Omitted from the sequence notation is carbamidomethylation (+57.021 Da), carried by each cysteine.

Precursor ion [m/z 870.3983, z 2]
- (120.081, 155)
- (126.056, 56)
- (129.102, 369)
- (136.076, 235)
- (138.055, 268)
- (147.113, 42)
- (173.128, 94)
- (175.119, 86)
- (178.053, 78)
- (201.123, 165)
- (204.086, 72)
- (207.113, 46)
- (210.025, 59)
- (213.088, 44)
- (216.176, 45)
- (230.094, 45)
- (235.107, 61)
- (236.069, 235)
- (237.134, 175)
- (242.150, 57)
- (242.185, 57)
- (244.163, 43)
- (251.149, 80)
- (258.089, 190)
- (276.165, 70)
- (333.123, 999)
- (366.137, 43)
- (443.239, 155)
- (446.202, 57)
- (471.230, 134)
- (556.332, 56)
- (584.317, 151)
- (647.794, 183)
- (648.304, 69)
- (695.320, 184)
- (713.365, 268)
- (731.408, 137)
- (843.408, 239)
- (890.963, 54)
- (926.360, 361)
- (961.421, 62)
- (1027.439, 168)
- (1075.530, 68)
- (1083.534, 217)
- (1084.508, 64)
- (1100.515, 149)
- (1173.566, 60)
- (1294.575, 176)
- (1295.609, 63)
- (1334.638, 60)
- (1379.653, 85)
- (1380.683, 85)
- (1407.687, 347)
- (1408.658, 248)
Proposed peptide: SFVHLEPMSHELPCG [99%]
Elemental formula: C76H114N20O23S2 | Monoisotopic mass: 1738.7807 Da | Precursor error: +0.8 ppm | Intensity explained: 43% | Cleavages seen: 7 of 14 | Protein match: Alpha-2-macroglobulin (A2M, P01023) | Organism: Homo sapiens | Neutral mass: 1738.782 Da
What each peak is:
120.08  immonium F
207.11  a2
235.11  b2
236.07  y2
333.12  y3
443.24  a4
446.20  y4
471.23  b4
584.32  b5
647.79  b11++
695.32  internal-PMSHEL
713.37  b6
1027.44  y9
1294.58  b11
1407.69  b12

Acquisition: In terms of species, the sample is from Homo sapiens. Protein cleavage by trypsin. The instrument was Q Exactive HF.